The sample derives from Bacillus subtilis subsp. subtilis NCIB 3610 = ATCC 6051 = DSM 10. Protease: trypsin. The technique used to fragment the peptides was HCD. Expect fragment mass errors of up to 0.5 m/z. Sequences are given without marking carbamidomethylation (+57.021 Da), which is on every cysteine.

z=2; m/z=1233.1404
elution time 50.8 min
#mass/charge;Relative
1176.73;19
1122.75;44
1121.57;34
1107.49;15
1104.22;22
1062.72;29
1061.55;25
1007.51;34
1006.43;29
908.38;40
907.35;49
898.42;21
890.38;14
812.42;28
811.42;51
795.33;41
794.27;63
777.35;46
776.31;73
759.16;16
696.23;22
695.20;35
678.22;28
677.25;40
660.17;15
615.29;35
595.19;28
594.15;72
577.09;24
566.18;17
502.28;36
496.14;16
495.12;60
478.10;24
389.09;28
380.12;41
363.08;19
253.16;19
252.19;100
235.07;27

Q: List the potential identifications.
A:
#1 NHQDVTVIVDPADYSPVLNQIK [very high, 99%]

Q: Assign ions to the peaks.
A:
- y4+, 502.28
- y5+, 615.29
- y7+, 811.42
- y8+, 898.42
- y9+, 1061.55
- y20++, 1107.49
- b2+, 252.19
- b3+, 380.12
- b4+, 495.12
- b5+, 594.15
- b6+, 695.20
- b7+, 794.27
- b8+, 907.35
- b9+, 1006.43
- b10+, 1121.57
- b2-NH3+, 235.07
- b3-NH3+, 363.08
- b4-NH3+, 478.10
- b5-NH3+, 577.09
- b6-H2O+, 677.25
- b7-H2O+, 776.31
- b8-NH3+, 890.38
- a5+, 566.18
- b4+ 13C, 496.14
- b5+ 13C, 595.19
- b7-H2O+ 13C, 777.35
- b7+ 13C, 795.33
- y7+ 13C, 812.42

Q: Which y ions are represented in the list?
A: y4, y5, y7, y8, y9 and y20.

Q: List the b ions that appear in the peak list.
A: b2, b3, b4, b5, b6, b7, b8, b9 and b10.